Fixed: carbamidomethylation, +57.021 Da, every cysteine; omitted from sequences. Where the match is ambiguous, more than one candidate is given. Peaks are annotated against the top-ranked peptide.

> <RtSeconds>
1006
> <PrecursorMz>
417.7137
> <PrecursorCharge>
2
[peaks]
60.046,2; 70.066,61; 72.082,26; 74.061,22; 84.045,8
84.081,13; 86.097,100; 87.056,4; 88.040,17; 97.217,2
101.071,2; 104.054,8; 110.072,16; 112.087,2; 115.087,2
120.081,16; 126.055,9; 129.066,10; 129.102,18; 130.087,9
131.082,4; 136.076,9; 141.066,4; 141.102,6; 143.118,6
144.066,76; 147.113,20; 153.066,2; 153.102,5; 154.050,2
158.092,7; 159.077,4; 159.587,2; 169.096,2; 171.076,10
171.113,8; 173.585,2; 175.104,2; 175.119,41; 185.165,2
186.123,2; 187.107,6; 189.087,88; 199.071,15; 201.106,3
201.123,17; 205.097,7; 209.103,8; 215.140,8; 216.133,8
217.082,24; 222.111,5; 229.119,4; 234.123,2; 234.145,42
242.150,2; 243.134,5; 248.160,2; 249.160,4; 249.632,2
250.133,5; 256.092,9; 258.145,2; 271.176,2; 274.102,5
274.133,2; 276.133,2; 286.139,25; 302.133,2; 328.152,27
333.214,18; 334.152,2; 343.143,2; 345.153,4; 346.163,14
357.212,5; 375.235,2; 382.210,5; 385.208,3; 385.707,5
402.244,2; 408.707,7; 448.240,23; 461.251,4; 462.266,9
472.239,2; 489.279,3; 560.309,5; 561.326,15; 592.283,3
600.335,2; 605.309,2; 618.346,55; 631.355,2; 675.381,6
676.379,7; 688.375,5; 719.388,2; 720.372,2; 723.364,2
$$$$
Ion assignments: 147.113 y1 +K, 234.145 y2 +S, 333.214 y3 +V, 448.240 y4 +D, 561.326 y5 +L, 618.346 y6 +G, 719.388 y7 +T, 217.082 b2 +DT, 274.102 b3 +G, 129.102 y1-H2O, 130.087 y1-NH3, 216.133 y2-H2O, 600.335 y6-H2O, 199.071 b2-H2O, 256.092 b3-H2O, 88.040 a1, 189.087 a2, 408.707 precursor-H2O^2, 131.082 int. TG-CO, 141.066 int. TG-H2O, 143.118 int. GL-CO, 159.077 int. TG, 169.096 int. VS-H2O, 171.113 int. GL, 187.107 int. VS, 201.123 int. LD-CO, 229.119 int. LD, 286.139 int. GLD, 302.133 int. DVS, 385.208 int. GLDV, 60.046 imm(S), 72.082 imm(V), 74.061 imm(T), 84.081 imm(K-NH3), 86.097 imm(L/I)
Potential peptides: {"DTGLDVSK": "secure"}
Monoisotopic mass: 833.4131 Da; Precursor error: -0.3 ppm; Share of listed intensity explained: 56%; Backbone bonds with an ion: 7 of 7; Protein match: Chaperone protein DnaK (dnaK, A0AAE6KSK2); Location: 240-247; Taxon: Myxococcus xanthus; Order taken from the database: none
Probably co-isolated: FGAASGVAR, charge 2, m/z 418.22; its peaks: 175.119 y1, 205.097 b2, 276.133 b3, 402.244 y4, 489.279 y5, 631.355 y7, 688.375 y8

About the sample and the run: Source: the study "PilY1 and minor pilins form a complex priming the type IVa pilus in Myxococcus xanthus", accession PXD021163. The biological material was derived from Myxococcus xanthus DK 1622. The sample: strain: DK1622 derivative. Cleavage enzyme: trypsin. The mass spectrometer used for acquisition was Q Exactive.